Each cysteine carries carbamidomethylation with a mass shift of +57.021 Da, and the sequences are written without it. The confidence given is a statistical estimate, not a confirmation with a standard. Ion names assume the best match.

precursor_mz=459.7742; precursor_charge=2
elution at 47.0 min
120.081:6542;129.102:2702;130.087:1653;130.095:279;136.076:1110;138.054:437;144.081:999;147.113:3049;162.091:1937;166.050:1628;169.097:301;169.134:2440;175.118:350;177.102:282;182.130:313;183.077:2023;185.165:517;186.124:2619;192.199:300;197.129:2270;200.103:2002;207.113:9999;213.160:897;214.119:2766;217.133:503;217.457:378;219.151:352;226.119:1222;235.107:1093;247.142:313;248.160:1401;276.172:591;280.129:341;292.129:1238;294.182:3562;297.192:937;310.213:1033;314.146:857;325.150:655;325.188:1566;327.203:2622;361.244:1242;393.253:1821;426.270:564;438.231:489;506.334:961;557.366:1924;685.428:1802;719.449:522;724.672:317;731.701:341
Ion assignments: 147.11: y1 | 294.18: y2 | 393.25: y3 | 506.33: y4 | 719.45: y6 | 200.10: b2 | 314.15: b3 | 129.10: y1-H2O | 130.09: y1-NH3 | 276.17: y2-H2O | 183.08: b2-NH3 | 327.20: int NVI | 426.27: int NVIV | 120.08: imm. F
Candidate: AQNVIVFK
How sure: confident, 99%
Modified residues: none; Monoisotopic mass: 917.5335 Da; Explained intensity: 39%; Cleavages seen: 6 of 7; Protein: NAD(P) transhydrogenase subunit beta (pntB, B4ETT1); Residues: 417-424; Neutral mass: 917.534 Da
Likely co-fragmented peptide: SFGAPVITK (2+, m/z 460.27): 235.11: b2 | 248.16: y2 | 292.13: b3 | 361.24: y3 | 557.37: y5 | 685.43: y7

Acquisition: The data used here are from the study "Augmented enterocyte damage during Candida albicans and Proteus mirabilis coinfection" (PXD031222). The study covers Candida albicans and Proteus mirabilis HI4320. Experimental condition: strain: HI4320; medium: KBM cell culture medium; treatment: none (unconditioned medium); time: 5 h. The proteins were cleaved with trypsin. The experiment used Q Exactive HF as its mass spectrometer.